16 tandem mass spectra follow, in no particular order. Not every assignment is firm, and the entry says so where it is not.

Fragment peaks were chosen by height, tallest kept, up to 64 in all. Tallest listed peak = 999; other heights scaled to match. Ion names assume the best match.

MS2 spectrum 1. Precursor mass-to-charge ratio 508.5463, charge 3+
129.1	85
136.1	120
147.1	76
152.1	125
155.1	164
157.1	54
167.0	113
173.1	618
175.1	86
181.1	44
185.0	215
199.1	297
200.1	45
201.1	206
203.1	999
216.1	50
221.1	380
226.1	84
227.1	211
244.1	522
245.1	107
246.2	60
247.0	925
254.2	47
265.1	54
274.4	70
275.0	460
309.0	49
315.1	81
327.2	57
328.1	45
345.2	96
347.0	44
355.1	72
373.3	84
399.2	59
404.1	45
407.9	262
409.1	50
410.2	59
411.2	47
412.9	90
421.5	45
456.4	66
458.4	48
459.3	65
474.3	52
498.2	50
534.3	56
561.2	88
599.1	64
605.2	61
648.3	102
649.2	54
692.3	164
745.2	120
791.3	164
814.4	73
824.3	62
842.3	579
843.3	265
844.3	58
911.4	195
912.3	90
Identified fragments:
- y1 +K, 147.1
- y2 +P, 244.1
- y3 +T, 345.2
- y4 +E, 474.3
- y5 +S, 561.2
- y6 +S, 648.3
- y7 +P, 745.2
- y7 2+, 373.3
- b2 +AE, 201.1
- y1-H2O, 129.1
- y2-H2O, 226.1
- y2-NH3, 227.1
- y3-H2O, 327.2
- y8-H3PO4, 814.4
- y8-H3PO4 2+, 407.9
- y9-H3PO4, 911.4
- b4-H2O, 355.1
- a2, 173.1
- y6 isotope, 649.2
Top hit: AEDGAAPS[+79.9663]PSSETPK
Reliability: 98%

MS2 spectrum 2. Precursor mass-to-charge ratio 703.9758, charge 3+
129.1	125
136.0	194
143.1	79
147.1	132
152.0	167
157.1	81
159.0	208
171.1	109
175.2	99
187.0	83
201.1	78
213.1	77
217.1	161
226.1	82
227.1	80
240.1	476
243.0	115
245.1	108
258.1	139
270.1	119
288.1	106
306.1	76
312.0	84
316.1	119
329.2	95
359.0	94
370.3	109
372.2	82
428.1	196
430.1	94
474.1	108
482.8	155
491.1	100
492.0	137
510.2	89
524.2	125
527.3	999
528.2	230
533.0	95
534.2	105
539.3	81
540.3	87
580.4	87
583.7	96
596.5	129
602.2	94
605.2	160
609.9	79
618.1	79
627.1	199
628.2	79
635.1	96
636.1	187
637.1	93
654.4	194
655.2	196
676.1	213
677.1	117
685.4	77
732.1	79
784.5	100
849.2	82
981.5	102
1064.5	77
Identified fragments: no assignments
Top hit: unidentified

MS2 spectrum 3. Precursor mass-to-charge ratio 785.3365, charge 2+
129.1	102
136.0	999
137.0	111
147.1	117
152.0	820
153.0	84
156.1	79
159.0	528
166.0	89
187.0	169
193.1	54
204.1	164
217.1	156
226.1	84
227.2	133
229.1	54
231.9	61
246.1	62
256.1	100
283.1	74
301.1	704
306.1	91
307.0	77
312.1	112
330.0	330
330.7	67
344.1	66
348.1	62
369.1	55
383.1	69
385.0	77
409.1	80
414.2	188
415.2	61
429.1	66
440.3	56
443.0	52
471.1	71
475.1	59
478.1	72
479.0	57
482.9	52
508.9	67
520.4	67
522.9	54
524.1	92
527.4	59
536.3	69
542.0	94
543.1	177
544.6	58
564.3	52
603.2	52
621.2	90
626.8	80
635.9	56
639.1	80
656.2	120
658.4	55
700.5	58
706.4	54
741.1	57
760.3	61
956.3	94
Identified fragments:
- y1 +K, 147.1
- y2 +G, 204.1
- y3 +P, 301.1
- y4 +L, 414.2
- y6 +DE, 658.4
- b2 +SV, 187.0
- b4 +S[+79.9663]E, 482.9
- y1-H2O, 129.1
- y3-H2O, 283.1
- b3-H3PO4, 256.1
- b4-H3PO4, 385.0
- a2, 159.0
- y4 isotope, 415.2
Top hit: SVS[+79.9663]EINSDDELPGK
Reliability: 50%
Other candidates: SVSEINS[+79.9663]DDELPGK (prob. 45%); S[+79.9663]VSEINSDDELPGK (prob. 5%)

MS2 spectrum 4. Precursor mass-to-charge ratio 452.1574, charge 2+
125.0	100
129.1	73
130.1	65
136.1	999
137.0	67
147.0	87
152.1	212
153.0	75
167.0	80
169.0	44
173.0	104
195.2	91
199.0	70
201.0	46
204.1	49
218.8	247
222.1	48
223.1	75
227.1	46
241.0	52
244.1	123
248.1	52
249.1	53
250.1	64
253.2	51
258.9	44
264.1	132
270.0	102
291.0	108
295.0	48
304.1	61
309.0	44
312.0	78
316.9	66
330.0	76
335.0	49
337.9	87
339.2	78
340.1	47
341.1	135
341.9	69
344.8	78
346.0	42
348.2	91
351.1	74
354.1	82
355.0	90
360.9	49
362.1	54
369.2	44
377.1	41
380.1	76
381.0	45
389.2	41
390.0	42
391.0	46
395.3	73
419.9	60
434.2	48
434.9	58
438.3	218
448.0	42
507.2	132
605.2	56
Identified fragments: no assignments
Top hit: no confident match

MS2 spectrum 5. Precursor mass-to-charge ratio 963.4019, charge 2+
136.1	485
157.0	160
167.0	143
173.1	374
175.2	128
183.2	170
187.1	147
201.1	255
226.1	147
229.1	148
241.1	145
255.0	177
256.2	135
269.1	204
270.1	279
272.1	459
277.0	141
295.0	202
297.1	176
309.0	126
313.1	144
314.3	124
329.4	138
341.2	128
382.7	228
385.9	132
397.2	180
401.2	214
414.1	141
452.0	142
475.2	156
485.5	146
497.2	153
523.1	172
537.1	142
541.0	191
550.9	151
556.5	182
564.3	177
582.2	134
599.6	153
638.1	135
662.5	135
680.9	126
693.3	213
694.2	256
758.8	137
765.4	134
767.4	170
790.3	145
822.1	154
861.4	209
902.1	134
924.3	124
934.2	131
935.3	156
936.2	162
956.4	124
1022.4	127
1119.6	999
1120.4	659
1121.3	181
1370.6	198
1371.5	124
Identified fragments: no assignments
Top hit: no peptide assigned

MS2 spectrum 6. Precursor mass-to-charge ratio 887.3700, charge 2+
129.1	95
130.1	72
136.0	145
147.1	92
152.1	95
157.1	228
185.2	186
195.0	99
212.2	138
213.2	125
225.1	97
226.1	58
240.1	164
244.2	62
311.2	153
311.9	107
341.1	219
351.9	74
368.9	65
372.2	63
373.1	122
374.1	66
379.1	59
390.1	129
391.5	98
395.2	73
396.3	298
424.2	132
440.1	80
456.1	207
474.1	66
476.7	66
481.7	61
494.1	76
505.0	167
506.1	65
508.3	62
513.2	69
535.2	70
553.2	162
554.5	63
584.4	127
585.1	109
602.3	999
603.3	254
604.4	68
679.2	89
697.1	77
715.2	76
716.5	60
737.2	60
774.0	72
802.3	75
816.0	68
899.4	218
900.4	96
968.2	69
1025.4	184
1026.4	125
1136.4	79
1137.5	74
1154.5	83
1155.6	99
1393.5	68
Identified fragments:
- y1 +K, 147.1
- y3 +QD, 390.1
- y5 +PD, 602.3
- y6 +L, 715.2
- y7 +S, 802.3
- y8 +P, 899.4
- b2 +AL, 185.2
- y1-H2O, 129.1
- y2-H2O, 244.2
- y3-H2O, 372.2
- y3-NH3, 373.1
- y10-H3PO4, 1025.4
- y10-H3PO4 2+, 513.2
- y11-H3PO4, 1154.5
- b3-NH3, 225.1
- b4-H3PO4, 311.2
- b5-H3PO4, 424.2
- a2, 157.1
- a5, 494.1
- b6-H3PO4 or y10-H2O 2+, 553.2
- y5 isotope, 603.3
- y8 isotope, 900.4
- y10-H3PO4 isotope, 1026.4
Top hit: ALGS[+79.9663]LEGS[+79.9663]PSLPDQDK
Reliability: 99%

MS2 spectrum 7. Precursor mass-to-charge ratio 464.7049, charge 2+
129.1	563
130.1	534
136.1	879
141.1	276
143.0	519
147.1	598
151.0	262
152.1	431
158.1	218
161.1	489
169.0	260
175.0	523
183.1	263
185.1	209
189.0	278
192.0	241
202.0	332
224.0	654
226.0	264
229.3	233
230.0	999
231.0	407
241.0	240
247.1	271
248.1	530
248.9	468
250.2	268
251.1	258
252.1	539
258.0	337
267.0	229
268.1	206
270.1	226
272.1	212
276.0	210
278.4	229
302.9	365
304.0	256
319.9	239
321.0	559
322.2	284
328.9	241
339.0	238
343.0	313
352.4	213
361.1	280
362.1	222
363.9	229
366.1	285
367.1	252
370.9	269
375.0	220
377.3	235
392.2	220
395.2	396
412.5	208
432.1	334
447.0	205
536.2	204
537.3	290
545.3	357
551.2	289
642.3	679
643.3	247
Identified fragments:
- y1 +K, 147.1
- y2 +T, 248.1
- b2 +ST, 189.0
- y1-H2O, 129.1
- y4-H3PO4, 432.1
- y5-H3PO4, 545.3
- y6-H3PO4, 642.3
- a2, 161.1
- a3, 258.0
Top hit: STPLS[+79.9663]DTK
Reliability: 90%
Other candidates: ST[+79.9663]PLSDTK (prob. 5%)

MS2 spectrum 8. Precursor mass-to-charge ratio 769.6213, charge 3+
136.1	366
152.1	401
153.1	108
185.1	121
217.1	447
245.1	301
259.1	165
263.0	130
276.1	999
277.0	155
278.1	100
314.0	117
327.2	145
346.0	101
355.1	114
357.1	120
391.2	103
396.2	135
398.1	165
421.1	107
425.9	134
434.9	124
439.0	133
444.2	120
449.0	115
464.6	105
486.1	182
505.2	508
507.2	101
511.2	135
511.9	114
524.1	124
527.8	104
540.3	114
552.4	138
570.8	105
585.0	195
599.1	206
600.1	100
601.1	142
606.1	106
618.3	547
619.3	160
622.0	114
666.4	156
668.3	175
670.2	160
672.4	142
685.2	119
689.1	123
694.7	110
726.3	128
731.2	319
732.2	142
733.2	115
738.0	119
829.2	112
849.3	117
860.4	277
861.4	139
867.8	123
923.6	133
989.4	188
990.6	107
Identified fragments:
- y2 +TR, 276.1
- y3 +D, 391.2
- y4 +N, 505.2
- y5 +L, 618.3
- y6 +L, 731.2
- y7 +E, 860.4
- y8 +E, 989.4
- b2 +DE, 245.1
- b5-H3PO4, 486.1
- b6-H3PO4, 599.1
- b8-H3PO4, 829.2
- a2, 217.1
- b6-H3PO4 isotope, 600.1
- y5 isotope, 619.3
- y6 isotope, 732.2
- y7 isotope, 861.4
- y8 isotope, 990.6
Top hit: DEGS[+79.9663]DIDDEDM[+15.9949]EELLNDTR
Reliability: 99%

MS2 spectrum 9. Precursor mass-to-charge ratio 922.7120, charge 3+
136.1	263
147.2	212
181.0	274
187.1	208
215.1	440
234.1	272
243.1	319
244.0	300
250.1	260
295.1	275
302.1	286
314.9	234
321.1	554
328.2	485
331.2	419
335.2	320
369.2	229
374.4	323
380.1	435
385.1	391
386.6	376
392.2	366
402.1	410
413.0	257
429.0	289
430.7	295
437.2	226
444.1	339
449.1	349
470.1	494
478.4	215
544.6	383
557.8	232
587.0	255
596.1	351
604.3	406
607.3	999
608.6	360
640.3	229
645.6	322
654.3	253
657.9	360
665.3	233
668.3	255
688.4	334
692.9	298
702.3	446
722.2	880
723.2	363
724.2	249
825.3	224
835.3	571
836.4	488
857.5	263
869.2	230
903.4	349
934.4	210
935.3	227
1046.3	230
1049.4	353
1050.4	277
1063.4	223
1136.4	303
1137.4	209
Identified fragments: no assignments
Top hit: no confident match

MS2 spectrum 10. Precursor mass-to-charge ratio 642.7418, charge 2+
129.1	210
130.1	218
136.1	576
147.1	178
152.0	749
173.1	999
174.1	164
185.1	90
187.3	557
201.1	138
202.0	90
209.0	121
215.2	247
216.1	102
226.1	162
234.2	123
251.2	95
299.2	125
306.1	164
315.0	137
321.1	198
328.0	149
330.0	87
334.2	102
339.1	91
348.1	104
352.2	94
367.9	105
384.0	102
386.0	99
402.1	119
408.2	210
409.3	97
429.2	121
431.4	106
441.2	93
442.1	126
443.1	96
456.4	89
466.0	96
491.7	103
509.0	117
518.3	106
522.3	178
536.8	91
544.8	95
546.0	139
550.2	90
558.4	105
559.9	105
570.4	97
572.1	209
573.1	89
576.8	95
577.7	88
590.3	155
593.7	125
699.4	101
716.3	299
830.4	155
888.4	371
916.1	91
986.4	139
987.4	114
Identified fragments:
- y1 +K, 147.1
- y2 +S, 234.2
- y3 +S, 321.1
- y4 +S, 408.2
- b2 +TV, 201.1
- y1-H2O, 129.1
- y1-NH3, 130.1
- y6-H3PO4, 590.3
- y9-H3PO4, 986.4
- a2, 173.1
- precursor-H3PO4 2+, 593.7
Top hit: TVS[+79.9663]DNS[+79.9663]LSSSK
Reliability: 80%
Other candidates: TVS[+79.9663]DNSLS[+79.9663]SSK (prob. 10%)

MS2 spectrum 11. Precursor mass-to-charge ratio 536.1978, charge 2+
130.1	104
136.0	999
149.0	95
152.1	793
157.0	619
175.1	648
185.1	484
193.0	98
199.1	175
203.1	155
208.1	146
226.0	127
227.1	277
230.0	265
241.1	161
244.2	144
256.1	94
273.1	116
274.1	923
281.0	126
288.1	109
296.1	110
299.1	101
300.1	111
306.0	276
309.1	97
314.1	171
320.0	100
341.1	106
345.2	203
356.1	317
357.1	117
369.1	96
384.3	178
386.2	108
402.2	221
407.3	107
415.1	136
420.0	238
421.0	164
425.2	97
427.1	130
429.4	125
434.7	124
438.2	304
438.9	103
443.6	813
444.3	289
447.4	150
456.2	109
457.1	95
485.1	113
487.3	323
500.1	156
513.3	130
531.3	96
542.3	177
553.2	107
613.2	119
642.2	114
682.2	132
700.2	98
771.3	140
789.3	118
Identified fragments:
- y2 +SS[+79.9663], 273.1
- y5 +GAV, 500.1
- b2 +SP, 185.1
- b3 +E, 314.1
- b7, 700.2
- y2-H3PO4, 175.1
- y3-H3PO4, 274.1
- y4-H3PO4, 345.2
- y5-H3PO4, 402.2
- y6-H3PO4, 531.3
- y8-H3PO4, 789.3
- b3-H2O, 296.1
- b7-H2O, 682.2
- a2, 157.0
- a4, 415.1
- b4-H2O or y4-H2O, 425.2
- precursor-H3PO4 2+, 487.3
Top hit: SPEEEGAVSS[+79.9663]
Reliability: 80%
Other candidates: SPEEEGAVS[+79.9663]S (prob. 20%)

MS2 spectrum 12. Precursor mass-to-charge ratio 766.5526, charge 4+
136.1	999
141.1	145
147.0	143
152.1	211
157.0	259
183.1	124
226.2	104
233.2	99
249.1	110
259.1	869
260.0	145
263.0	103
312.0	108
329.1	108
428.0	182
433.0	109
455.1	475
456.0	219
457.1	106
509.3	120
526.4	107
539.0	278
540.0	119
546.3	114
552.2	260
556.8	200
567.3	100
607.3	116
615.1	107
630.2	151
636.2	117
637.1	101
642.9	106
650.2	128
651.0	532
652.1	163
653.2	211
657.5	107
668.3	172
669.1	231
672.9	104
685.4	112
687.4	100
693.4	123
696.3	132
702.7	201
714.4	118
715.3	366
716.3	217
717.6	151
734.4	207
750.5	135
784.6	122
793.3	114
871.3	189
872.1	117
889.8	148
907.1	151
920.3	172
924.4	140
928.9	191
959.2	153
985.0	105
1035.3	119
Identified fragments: no assignments
Top hit: unidentified

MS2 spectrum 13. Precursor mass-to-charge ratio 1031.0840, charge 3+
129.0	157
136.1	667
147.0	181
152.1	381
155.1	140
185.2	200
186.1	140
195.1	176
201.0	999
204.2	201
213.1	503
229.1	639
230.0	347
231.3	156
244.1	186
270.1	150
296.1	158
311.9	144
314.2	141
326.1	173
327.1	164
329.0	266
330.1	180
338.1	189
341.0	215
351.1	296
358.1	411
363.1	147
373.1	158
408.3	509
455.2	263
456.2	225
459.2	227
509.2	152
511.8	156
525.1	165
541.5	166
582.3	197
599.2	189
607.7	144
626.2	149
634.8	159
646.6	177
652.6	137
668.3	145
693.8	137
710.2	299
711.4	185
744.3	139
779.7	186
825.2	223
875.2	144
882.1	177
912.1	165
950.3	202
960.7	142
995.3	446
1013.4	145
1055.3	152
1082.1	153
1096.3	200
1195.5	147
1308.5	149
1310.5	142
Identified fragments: no assignments
Top hit: no confident match

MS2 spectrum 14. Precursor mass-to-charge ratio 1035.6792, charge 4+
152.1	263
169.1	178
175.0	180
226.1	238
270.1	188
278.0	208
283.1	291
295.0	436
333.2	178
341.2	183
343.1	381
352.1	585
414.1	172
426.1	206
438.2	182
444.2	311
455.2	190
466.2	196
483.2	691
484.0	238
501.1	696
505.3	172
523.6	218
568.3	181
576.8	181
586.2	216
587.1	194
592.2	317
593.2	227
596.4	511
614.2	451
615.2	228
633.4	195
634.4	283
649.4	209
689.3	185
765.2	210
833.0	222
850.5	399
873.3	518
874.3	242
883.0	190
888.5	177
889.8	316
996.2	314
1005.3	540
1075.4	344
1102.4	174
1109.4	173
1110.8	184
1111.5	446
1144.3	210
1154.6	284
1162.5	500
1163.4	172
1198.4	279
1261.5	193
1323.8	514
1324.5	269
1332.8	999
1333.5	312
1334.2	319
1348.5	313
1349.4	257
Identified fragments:
- y1 +R, 175.0
- y3 +SA, 333.2
- y5 +TA, 505.3
- y6 +S, 592.2
- y9 +SGH, 873.3
- y11 +SD, 1075.4
- y12 +S, 1162.5
- y13 +V, 1261.5
- y14 +S, 1348.5
- y17 2+ +HTL, 850.5
- y20 2+ +HGD, 1005.3
- y23 2+ +SPD, 1154.6
- y24 2+ +S, 1198.4
- y25 3+ +T, 833.0
- y27 2+ +PA, 1332.8
- b4-H3PO4, 343.1
- b5-H3PO4, 444.2
- b6-H3PO4, 501.1
- b7-H3PO4, 614.2
- b7-H3PO4 isotope, 615.2
- y9 isotope, 874.3
- y14 isotope, 1349.4
Top hit: S[+79.9663]ASDTGIPSS[+79.9663]PQGMPATSSPDHGDHTLSVSSDSGHSTASAR
Reliability: 35%
Other candidates: SAS[+79.9663]DTGIPSS[+79.9663]PQGMPATSSPDHGDHTLSVSSDSGHSTASAR (prob. 25%); S[+79.9663]ASDTGIPS[+79.9663]SPQGMPATSSPDHGDHTLSVSSDSGHSTASAR (prob. 10%); SAS[+79.9663]DTGIPS[+79.9663]SPQGMPATSSPDHGDHTLSVSSDSGHSTASAR (prob. 5%); other (prob. 25%)

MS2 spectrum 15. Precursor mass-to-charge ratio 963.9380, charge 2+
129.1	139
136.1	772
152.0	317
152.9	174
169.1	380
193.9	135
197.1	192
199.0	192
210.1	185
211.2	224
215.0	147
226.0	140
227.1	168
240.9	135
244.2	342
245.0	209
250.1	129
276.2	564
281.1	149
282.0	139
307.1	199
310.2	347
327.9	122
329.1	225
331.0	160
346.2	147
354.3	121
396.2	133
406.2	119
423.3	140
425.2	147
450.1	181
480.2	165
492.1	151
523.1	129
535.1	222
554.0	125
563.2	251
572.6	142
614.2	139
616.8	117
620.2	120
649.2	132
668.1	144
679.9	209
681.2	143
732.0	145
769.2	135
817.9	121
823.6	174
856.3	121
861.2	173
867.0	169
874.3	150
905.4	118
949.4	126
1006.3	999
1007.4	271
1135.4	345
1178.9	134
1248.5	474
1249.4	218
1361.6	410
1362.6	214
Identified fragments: no assignments
Top hit: none found

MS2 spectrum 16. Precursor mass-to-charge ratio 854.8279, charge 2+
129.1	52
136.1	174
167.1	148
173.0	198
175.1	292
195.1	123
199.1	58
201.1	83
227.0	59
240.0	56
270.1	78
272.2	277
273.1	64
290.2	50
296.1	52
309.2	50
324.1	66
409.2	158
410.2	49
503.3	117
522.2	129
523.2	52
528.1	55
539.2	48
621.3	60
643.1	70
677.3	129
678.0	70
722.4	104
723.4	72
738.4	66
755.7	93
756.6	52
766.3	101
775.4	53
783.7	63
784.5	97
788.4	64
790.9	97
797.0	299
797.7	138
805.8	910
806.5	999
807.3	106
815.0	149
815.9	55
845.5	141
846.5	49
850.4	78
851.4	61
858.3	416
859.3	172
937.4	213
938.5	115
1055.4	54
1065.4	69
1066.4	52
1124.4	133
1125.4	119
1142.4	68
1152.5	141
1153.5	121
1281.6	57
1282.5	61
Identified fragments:
- y1 +R, 175.1
- y2 +D, 290.2
- y4 +NV, 503.3
- y7 +PEE, 858.3
- b2 +TV, 201.1
- y2-H2O, 272.2
- y9-H3PO4, 1055.4
- y10-H3PO4, 1142.4
- b3-H3PO4, 270.1
- b8-H3PO4, 850.4
- a2, 173.0
- precursor-H3PO4 2+, 805.8
- y7 isotope, 859.3
Top hit: TVS[+79.9663]TSS[+79.9663]QPEENVDR
Reliability: 65%
Other candidates: TVST[+79.9663]SS[+79.9663]QPEENVDR (prob. 10%); TVSTS[+79.9663]S[+79.9663]QPEENVDR (prob. 10%); T[+79.9663]VSTSS[+79.9663]QPEENVDR (prob. 5%)

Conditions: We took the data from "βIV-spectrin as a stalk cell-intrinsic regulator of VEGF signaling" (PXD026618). Sample organism: Mus musculus. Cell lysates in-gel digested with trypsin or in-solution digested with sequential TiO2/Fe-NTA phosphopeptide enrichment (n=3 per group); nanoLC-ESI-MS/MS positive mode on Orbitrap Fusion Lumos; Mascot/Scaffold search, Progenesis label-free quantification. Data acquired on Orbitrap Fusion Lumos. The fragment scans are low resolution (about ±0.5 m/z).